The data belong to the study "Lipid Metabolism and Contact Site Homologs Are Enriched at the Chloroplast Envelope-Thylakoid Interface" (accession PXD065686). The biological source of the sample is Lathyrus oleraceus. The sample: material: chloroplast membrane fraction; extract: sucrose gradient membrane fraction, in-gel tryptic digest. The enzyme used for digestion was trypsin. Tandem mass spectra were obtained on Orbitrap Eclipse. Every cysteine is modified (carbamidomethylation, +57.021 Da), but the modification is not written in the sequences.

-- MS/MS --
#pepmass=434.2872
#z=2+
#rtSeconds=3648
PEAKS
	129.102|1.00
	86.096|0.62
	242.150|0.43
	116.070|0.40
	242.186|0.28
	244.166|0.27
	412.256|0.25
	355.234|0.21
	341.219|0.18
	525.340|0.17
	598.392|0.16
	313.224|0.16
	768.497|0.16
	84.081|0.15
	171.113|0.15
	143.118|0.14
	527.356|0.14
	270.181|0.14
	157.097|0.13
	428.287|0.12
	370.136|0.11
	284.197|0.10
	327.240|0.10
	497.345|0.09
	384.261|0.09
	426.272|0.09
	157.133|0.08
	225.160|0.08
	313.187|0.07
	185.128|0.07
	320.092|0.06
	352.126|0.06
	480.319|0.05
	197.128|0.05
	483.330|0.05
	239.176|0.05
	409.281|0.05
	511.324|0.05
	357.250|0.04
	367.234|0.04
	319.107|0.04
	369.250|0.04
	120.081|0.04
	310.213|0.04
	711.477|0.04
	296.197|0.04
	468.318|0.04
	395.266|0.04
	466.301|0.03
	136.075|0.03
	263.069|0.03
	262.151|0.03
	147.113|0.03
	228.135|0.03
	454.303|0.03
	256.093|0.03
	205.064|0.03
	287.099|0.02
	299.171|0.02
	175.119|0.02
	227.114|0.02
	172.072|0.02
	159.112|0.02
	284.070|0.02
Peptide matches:
* VGLAVALKP [near certain]
Modifications: none; Matched intensity: 72%; Taxon: Pisum sativum; Stretches of unproven order: none
Ion assignments:
imm K-17 84.081
imm L/I 86.096
y1 116.070
a2 129.102
internal GL-28 143.118
b2 157.097
internal LA-28 157.133
internal GL 171.113
internal LA 185.128
internal GLA 242.150
a3 242.186
y2 244.166
b3 270.181
internal LAV 284.197
a4 313.224
b4 341.219
internal LAVA 355.234
y3 357.250
y4 428.287
a6 483.330
b6 511.324
y5 527.356
y6 598.392
y7 711.477
y8 768.497